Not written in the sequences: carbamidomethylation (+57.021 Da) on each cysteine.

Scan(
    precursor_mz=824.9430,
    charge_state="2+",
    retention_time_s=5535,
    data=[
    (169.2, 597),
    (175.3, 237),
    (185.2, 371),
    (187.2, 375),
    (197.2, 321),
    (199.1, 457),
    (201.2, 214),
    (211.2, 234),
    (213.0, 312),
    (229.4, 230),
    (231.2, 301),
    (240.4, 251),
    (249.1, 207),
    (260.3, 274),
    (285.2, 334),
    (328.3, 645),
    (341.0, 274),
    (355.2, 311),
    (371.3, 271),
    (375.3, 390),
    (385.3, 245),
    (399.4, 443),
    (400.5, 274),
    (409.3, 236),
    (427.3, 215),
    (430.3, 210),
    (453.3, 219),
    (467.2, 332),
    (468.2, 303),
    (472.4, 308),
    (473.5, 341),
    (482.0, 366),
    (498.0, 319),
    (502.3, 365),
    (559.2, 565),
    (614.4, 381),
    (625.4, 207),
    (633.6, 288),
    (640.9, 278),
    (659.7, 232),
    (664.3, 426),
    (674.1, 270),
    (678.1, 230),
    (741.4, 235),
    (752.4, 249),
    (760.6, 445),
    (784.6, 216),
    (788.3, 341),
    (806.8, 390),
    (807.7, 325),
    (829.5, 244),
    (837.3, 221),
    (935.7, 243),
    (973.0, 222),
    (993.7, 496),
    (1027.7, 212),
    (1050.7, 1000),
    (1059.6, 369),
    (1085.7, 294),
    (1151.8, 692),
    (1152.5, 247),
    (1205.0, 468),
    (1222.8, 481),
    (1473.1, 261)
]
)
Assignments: y2 = 260.3 | y4 = 502.3 | y9 = 993.7 | y10 = 1050.7 | y11 = 1151.8 | y12 = 1222.8 | b3 = 328.3 | b4 = 427.3 | y3-H2O = 371.3 | b4-H2O = 409.3 | a2 = 185.2
ID: VLDVATGTGDFAIELK
P(correct): 99%
Monoisotopic mass: 1647.8720 Da | Precursor mass error: -0.3 ppm | Bond coverage: 7 of 15 | From protein: Demethylmenaquinone methyltransferase (menG, Q9RRT0) | Protein's organism: Deinococcus radiodurans | Precursor neutral mass: 1647.871 Da | Stretches of unproven order: V1-D3, T8-A12, I13-E14, L15-K16

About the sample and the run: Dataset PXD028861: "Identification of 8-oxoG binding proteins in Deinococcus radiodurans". Origin (species): Deinococcus radiodurans R1 = ATCC 13939 = DSM 20539. Sample conditions: strain: R1 (ATCC 13939); material: whole-cell lysate; genotype: wild type; treatment: 8-oxoG-modified RNA bait; medium: TGY; time: harvested at OD600 0.8; extract: RNA affinity pull-down eluate. Proteolysis: trypsin. Fragmentation type: HCD. Expect fragment mass errors of up to 0.5 m/z.